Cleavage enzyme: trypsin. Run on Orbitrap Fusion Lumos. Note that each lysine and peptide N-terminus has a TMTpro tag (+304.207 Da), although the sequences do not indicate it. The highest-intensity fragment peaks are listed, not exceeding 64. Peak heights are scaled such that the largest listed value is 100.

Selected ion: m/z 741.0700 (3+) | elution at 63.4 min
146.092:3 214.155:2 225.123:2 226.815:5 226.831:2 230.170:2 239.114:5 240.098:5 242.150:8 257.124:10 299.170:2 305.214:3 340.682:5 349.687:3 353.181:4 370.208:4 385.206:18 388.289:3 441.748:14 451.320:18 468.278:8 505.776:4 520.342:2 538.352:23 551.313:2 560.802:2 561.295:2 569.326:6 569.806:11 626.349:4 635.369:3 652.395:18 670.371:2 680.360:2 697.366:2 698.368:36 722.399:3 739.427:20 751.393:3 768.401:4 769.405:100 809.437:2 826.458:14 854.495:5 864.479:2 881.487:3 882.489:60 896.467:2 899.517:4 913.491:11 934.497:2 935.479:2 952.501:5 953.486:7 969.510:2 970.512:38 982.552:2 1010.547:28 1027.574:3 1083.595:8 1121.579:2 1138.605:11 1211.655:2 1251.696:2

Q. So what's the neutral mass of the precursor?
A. First m/z − 1.00728, then × 3: 2220.188 Da.

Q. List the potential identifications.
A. YTEALQQIGSSSNSK (0.99)

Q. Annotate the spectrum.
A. 214.155 -> int. LQ-CO | 242.150 -> int. LQ | 257.124 -> int. QQ | 299.170 -> int. QIG | 305.214 -> tag ion | 370.208 -> int. LQQ | 451.320 -> y1 | 468.278 -> b1 | 520.342 -> y2-H2O | 538.352 -> y2 | 551.313 -> b2-H2O | 569.326 -> b2 | 635.369 -> y3-NH3 | 652.395 -> y3 | 680.360 -> b3-H2O | 698.368 -> b3 | 722.399 -> y4-NH3 | 739.427 -> y4 | 751.393 -> b4-H2O | 769.405 -> b4 | 809.437 -> y5-NH3 | 826.458 -> y5 | 854.495 -> a5 | 864.479 -> b5-H2O | 882.489 -> b5 | 896.467 -> y6-NH3 | 913.491 -> y6 | 952.501 -> y7-H2O | 953.486 -> y7-NH3 | 970.512 -> y7 | 982.552 -> a6 | 1010.547 -> b6 | 1083.595 -> y8 | 1121.579 -> b7-NH3 | 1138.605 -> b7 | 1211.655 -> y9 | 1251.696 -> b8

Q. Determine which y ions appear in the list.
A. y1, y2, y3, y4, y5, y6, y7, y8 and y9.

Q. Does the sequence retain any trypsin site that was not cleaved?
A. Zero.

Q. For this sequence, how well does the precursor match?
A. By calculation the m/z is 741.0701, which means an error of -0.1 ppm.

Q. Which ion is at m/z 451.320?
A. It is y1 at m/z 451.320: the last residue (K), charge 1+.